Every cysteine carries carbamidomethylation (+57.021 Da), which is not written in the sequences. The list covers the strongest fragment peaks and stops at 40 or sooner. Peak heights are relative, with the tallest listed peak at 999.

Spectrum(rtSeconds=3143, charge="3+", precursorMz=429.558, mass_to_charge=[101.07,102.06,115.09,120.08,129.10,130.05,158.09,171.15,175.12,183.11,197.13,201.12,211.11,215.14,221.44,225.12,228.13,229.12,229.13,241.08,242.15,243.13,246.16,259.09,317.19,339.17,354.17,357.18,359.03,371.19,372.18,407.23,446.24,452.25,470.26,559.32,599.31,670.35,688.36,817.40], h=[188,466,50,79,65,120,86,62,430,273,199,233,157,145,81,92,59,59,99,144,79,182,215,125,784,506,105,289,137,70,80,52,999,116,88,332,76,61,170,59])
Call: EVQLEELEAAR
Conf.: secure
Formula: C54H91N15O21; Monoisotopic mass: 1285.6514 Da; Bond coverage: 9 of 10; Protein match: Galactokinase (GALK1, P51570); Residues: 257-267
Explained peaks:
ion	m/z
y4	446.24
y3	317.19
b3-18	339.17
a1	102.06
y1	175.12
y5	559.32
b3	357.18
a2	201.12
y2	246.16
imm. Q	101.07
LE internal	243.13
y6	688.36
b2-18	211.11
LE-28 internal	215.14
EE-18 internal	241.08
EE internal	259.09
b4-18	452.25
LEE-18 internal	354.17
y2-17	229.13
LE-18 internal	225.12
b4	470.26
y1-17	158.09
LEE internal	372.18
QL internal	242.15
b5	599.31
QLE internal	371.19
y6-18	670.35
VQ internal	228.13
b2	229.12
y7	817.40

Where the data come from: Organism: Homo sapiens. The sample was digested using trypsin. Ion dissociation was performed by HCD.